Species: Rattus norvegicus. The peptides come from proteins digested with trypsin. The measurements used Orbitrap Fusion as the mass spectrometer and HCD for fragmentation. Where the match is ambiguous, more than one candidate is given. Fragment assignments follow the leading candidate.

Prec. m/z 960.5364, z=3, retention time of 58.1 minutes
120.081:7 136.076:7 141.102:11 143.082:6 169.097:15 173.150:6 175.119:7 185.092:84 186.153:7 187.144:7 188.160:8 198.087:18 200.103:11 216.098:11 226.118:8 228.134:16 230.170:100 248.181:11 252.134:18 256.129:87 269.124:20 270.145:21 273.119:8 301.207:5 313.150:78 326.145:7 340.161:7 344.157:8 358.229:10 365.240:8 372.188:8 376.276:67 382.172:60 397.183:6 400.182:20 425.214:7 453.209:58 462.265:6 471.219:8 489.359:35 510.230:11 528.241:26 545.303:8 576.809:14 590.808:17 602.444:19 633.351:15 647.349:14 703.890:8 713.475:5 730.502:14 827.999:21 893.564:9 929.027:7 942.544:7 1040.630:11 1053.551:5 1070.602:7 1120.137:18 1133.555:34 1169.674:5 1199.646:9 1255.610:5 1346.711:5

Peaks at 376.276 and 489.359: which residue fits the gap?
Measured gap 113.083 versus residue mass 113.084: a match to leucine or isoleucine (L/I).

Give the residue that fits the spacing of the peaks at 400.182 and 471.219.
A difference of 71.037 is observed; it matches alanine (A), residue mass 71.037.

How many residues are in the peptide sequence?
Peptide length = 23 residues.

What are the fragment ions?
- 376.276: y1 +K[TMT6plex]
- 489.359: y2 +L
- 602.444: y3 +L
- 730.502: y4 +Q
- 893.564: y5 +Y
- 1040.630: y6 +F
- 1169.674: y7 +E
- 827.999: y9 2+ +K[TMT6plex]Q
- 929.027: y11 2+ +SD
- 1120.137: y15 2+
- 185.092: b2 +[Acetyl]-AA
- 256.129: b3 +A
- 313.150: b4 +G
- 400.182: b5 +S
- 471.219: b6 +A
- 528.241: b7 +G
- 713.475: y4-NH3
- 382.172: b5-H2O
- 453.209: b6-H2O
- 510.230: b7-H2O
- 228.134: a3
- 372.188: a5
- 141.102: internal PA-CO
- 143.082: internal AA
- 169.097: internal PA
- 198.087: internal AGS-H2O
- 200.103: internal AAG
- 216.098: internal AGS
- 252.134: internal PAT-H2O
- 270.145: internal PAT
- 273.119: internal GSAG
- 120.081: imm F
- 136.076: imm Y
- 230.170: intact tag

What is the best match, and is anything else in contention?
#1 [Acetyl]-AAAGSAGLPATISDK[TMT6plex]QEFYQLLK[TMT6plex]	near certain, 99%

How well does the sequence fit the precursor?
Since the calculated m/z is 960.5355, the error works out to +1.0 ppm.

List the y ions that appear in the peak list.
y1, y2, y3, y4, y5, y6, y7, y9, y11 and y15.

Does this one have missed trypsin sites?
Number missed: 1, directly after K15.

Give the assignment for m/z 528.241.
m/z 528.241 is labelled b7, which refers to the first 7 residues (AAAGSAG), charge 1+.